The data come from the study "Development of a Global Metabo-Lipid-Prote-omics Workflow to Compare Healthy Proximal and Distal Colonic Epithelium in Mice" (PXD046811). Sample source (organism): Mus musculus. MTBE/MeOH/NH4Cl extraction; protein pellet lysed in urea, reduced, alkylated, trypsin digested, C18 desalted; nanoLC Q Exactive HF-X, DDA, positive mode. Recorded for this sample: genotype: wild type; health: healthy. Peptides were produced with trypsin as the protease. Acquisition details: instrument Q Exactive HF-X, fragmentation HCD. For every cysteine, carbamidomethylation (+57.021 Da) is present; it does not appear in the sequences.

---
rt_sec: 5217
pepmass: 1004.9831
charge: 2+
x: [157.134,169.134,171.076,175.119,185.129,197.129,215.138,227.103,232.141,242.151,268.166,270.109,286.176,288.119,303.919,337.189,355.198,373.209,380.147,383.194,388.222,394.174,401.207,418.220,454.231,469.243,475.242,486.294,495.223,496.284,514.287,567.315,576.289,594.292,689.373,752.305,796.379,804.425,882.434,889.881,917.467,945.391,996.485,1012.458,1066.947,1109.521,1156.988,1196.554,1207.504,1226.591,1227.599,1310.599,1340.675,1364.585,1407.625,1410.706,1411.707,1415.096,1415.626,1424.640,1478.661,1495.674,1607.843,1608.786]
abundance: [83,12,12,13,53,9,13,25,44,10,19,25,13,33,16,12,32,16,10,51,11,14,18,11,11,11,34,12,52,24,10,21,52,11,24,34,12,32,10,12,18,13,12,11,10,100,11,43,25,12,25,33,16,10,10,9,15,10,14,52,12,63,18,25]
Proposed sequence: EGTILANNSPCYITGWGR [high, 99%]
Elemental formula: C87H133N25O28S | Calculated mass: 2007.9473 Da | Mass error: +2.2 ppm | Share of listed intensity explained: 58% | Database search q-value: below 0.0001 | Protein match: Chymotrypsin-like elastase family member 1 (Cela1, Q91X79) | Residues: 143-160 | Taxon: Mus musculus
Fragment annotation:
  175.119 y1
  232.141 y2
  418.220 y3
  475.242 y4
  576.289 y5
  689.373 y6
  1109.521 y9
  1196.554 y10
  1310.599 y11
  1424.640 y12
  1495.674 y13
  288.119 b3
  401.207 b4
  514.287 b5
  1407.625 y12-NH3
  1478.661 y13-NH3
  270.109 b3-H2O
  383.194 b4-H2O
  567.315 b6-H2O
  796.379 b8-NH3
  882.434 b9-H2O
  373.209 a4
  486.294 a5
  157.134 internal LA-CO
  185.129 internal LA
  197.129 internal TI-H2O
  215.138 internal TI